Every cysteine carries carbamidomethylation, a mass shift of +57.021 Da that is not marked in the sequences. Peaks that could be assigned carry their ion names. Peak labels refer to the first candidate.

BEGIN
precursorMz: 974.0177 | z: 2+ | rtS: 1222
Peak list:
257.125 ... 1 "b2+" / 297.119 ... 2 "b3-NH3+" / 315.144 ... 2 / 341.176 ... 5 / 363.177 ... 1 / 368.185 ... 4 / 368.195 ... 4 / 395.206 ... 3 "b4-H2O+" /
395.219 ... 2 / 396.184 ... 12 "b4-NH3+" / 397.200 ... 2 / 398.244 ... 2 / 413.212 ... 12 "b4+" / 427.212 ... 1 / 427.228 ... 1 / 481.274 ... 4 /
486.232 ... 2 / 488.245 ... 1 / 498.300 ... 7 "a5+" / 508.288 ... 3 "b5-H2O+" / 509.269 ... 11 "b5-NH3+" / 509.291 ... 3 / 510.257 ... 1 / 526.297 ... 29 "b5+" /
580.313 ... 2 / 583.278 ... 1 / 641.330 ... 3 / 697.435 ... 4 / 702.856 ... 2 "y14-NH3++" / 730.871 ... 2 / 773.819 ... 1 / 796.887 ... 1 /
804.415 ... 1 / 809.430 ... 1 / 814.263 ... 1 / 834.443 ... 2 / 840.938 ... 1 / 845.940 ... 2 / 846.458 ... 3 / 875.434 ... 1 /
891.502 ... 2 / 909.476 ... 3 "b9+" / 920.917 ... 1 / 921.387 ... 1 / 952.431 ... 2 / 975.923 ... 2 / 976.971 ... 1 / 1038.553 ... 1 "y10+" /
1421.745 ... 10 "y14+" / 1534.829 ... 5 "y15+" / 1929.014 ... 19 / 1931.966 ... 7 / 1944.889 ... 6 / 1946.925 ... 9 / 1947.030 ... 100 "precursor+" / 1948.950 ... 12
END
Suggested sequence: QQGVIPANTPVYFGGLSAK - 60%

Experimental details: Sample from Akkermansia muciniphila ATCC BAA-835. Conditions of this sample: strain: ATCC BAA-835; treatment: monoculture; medium: BHI base medium; material: cell pellet; time: 24 h. Protein digestion was performed with trypsin. Tandem mass spectra were obtained on timsTOF Pro.